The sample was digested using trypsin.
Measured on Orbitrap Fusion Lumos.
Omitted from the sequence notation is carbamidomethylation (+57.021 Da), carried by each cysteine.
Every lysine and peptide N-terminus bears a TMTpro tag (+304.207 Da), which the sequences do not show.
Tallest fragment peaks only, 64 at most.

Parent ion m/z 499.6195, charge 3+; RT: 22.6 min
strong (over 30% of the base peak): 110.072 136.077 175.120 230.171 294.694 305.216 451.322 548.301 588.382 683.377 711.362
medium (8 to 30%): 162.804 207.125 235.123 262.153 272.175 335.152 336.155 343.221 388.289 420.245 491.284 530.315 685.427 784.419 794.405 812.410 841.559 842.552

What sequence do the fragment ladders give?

From precursor m/z 499.6195 and charge 3+, the neutral mass comes to 1495.837 Da.

y ions, from the C-terminus, starting at water plus a proton (19.018):
y1 451.322: +432.304 = K(+304.21)
y2 588.382: +137.060 = H
y3 685.427: +97.045 = P
Whole peptide (MH+) minus the last y ion: 811.42 = a gap of unknown composition

Starting from a proton (1.007), the b series reads from the N-terminus:
b1 420.245: +419.238 = D with the terminal +304.21
b2 491.284: +71.039 = A
b3 548.301: +57.017 = G
b4 711.362: +163.061 = Y
b5 812.410: +101.048 = T
Subtract the last b ion from the whole peptide (MH+, less water): 666.42 = a gap of unknown composition

Record: peptide DAGYTPHK, matched; mass 1495.828 Da, calculated.

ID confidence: confident
Annotation: 451.322 = y1, 588.382 = y2, 294.694 = y2 2+, 685.427 = y3, 343.221 = y3 2+, 420.245 = b1, 491.284 = b2, 548.301 = b3, 711.362 = b4, 812.410 = b5, 794.405 = b5-H2O, 784.419 = a5, 110.072 = imm H, 136.077 = imm Y, 305.216 = tag ion